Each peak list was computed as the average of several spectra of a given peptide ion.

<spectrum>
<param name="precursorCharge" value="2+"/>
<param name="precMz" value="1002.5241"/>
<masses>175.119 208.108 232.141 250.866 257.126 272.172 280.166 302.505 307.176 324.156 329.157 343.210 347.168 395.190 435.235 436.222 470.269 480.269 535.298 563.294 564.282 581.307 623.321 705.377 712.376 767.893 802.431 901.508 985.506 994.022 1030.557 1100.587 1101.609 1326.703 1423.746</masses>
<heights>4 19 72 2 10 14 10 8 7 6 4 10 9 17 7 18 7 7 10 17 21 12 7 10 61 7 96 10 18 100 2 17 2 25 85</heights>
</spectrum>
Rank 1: QPVQQPPEAQVPPQHAPR - very strong
Formula: C88H138N28O26 | Backbone bonds with an ion: 10 of 17 | Order not shown by the fragments: Q1-Q5, P7-E8, A9-Q10, P13-Q14
Fragment matches: 175.12: y1 | 208.11: b2-H2O | 257.13: internal QQ | 272.17: y2 | 307.18: b3-H2O | 324.16: internal PPE | 343.21: y3 | 395.19: internal PPEA | 435.24: b4-H2O | 436.22: b4-NH3 | 480.27: y4 | 563.29: b5-H2O | 564.28: b5-NH3 | 581.31: b5 | 705.38: y6 | 712.38: y13 2+ | 767.89: y14-NH3 2+ | 802.43: y7 | 901.51: y8 | 994.02: prec-NH3 2+ | 1100.59: y10 | 1101.61: y10 M+1 | 1326.70: y12 | 1423.75: y13

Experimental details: The biological source of the sample is Escherichia coli. Fragmentation method: HCD.